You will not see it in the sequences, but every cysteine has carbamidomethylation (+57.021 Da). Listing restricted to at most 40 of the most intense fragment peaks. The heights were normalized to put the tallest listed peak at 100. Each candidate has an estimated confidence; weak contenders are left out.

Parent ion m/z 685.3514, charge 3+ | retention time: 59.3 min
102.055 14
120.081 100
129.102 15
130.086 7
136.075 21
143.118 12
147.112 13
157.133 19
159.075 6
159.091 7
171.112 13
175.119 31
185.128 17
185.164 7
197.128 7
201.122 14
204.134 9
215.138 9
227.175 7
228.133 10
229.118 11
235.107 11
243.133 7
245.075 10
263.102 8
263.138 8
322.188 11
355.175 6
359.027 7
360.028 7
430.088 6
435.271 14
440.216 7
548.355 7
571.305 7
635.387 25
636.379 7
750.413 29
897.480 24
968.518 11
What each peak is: 175.119 y1, 322.188 y2, 435.271 y3, 548.355 y4, 635.387 y5, 750.413 y6, 897.480 y7, 968.518 y8, 185.128 b2, 571.305 b6, 157.133 a2, 143.118 int(LG-CO), 159.075 int(SA), 171.112 int(LG), 197.128 int(LT-H2O), 201.122 int(LS), 215.138 int(LT), 227.175 int(IL), 229.118 int(DL), 235.107 int(FD-CO), 245.075 int(DE), 263.102 int(FD), 102.055 imm(E), 120.081 imm(F)
Likeliest peptide: ALTDLGLSADEAFDSILFR
Certainty: 0.99
Modified residues: none
Elemental formula: C92H144N22O31
Calculated mass: 2053.0368 Da
Error: -2.1 ppm
Intensity explained: 74%
Bonds covered: 10 of 18
Neutral mass: 2053.032 Da
Residues whose order the peaks leave open: A1-L2, T3-G6, L7-E11

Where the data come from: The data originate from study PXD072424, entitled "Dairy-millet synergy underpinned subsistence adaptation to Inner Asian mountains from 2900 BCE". Experimental condition: organism: Homo sapiens; material: dental calculus; extract: EDTA demineralization, FASP tryptic digest. Peptides were produced with trypsin as the protease. What were the spectra measured on? Q Exactive HF.